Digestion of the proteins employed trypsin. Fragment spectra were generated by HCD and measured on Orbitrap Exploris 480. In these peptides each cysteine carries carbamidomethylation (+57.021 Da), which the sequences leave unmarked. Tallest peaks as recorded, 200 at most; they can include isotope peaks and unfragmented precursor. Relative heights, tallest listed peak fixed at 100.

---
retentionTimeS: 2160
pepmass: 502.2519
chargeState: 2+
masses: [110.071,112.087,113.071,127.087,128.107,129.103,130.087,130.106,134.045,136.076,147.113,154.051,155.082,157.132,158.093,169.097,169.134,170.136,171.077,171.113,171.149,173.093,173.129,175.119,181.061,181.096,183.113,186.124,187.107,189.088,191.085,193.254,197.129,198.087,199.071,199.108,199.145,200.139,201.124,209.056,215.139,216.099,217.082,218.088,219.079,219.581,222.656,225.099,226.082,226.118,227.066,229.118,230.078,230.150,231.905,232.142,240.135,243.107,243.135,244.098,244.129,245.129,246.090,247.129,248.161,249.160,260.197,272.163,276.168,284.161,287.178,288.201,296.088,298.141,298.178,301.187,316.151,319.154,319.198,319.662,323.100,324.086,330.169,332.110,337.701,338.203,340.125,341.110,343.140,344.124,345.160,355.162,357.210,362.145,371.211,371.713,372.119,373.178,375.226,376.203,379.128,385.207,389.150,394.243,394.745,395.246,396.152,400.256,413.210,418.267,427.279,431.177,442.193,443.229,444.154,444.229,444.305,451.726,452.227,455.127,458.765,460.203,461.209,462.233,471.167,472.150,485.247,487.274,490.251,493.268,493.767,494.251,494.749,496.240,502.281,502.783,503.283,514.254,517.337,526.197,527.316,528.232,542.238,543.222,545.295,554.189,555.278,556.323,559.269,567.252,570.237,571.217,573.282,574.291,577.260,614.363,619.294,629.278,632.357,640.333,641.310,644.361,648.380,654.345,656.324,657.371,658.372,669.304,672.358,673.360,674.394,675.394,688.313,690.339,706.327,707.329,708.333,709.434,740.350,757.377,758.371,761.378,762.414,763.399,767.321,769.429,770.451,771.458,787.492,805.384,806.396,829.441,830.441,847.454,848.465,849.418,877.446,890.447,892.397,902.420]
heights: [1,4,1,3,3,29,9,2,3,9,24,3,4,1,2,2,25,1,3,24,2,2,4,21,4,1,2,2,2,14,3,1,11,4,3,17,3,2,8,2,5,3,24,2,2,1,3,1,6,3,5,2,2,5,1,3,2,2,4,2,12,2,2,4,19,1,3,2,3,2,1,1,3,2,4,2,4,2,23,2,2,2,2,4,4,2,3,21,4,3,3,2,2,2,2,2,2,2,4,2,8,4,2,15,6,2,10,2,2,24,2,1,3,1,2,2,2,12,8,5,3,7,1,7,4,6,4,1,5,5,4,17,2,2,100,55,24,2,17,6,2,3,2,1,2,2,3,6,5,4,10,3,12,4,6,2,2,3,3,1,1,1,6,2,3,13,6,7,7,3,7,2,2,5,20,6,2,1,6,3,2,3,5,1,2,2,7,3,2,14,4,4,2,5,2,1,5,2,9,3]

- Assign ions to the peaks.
  - y1, 134.045
- y2, 247.129
- y3, 375.226
- y4, 490.251
- y5, 619.294
- y6, 706.327
- y7, 805.384
- y8 2+, 451.726
- b2, 199.108
- b3, 298.178
- b4, 385.207
- b5, 514.254
- b6, 629.278
- b7, 757.377
- y2-H2O, 229.118
- y3-H2O, 357.210
- y6-H2O, 688.313
- b2-H2O, 181.096
- b5-H2O, 496.240
- b7-NH3, 740.350
- a2, 171.113
- y8 2+ isotope, 452.227
- y6 isotope, 707.329
- y6 2nd isotope, 708.333

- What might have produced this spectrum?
  TPVSEDKID, probability 0.99

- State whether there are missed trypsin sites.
  Yes, 1; the enzyme did not cut after K7.

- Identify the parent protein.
  Antichymotrypsin-1 (Q03383), residues 168 to 176; the same sequence is also encoded elsewhere (other genes: 1).